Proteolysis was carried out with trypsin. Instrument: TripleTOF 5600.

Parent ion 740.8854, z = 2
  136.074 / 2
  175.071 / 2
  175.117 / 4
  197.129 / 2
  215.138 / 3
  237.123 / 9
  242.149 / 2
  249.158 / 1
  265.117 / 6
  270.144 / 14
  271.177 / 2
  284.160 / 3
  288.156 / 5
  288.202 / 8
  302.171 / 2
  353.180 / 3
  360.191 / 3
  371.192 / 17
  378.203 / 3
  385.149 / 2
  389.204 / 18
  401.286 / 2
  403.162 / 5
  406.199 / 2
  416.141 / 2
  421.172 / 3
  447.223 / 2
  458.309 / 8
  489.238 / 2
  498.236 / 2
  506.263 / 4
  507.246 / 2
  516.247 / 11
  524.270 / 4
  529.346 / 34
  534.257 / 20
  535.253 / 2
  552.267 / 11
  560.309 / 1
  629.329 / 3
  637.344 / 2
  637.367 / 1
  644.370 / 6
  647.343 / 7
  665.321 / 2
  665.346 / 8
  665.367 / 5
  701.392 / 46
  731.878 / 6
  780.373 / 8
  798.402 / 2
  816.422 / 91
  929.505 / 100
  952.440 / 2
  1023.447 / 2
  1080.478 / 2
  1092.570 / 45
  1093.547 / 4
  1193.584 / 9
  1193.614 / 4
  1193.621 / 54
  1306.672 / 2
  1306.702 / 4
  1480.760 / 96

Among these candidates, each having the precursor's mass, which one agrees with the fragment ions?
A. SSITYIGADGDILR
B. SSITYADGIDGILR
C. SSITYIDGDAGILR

The answer is C. b and y ion matches: 16 for A, 16 for B and 21 for C.

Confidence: 0.99
Interpreted peaks:
m/z 929.505: y9
m/z 1480.760: parent
m/z 816.422: y8
m/z 701.392: y7
m/z 1092.570: y10
m/z 529.346: y5
m/z 534.257: b5-18
m/z 389.204: b4
m/z 371.192: b4-18
m/z 270.144: b3-18
m/z 552.267: b5
m/z 1193.584: b12
m/z 237.123: internal TY-28
m/z 665.346: b6
m/z 288.202: y2
m/z 780.373: b7
m/z 458.309: y4
m/z 647.343: b6-18
m/z 731.878: parent-18^2+
m/z 265.117: internal TY
m/z 644.370: y6
m/z 288.156: b3
m/z 1306.702: y12
m/z 524.270: a5
m/z 1193.614: y11
m/z 175.117: y1
m/z 215.138: internal IT
m/z 378.203: internal ITY
m/z 284.160: internal SIT-18
m/z 360.191: internal ITY-18
m/z 401.286: y3
m/z 271.177: y2-17
m/z 242.149: internal AGI
m/z 798.402: y8-18
m/z 136.074: immonium Y
m/z 302.171: internal SIT
m/z 175.071: b2
m/z 952.440: b9
m/z 197.129: internal IT-18
m/z 1080.478: b11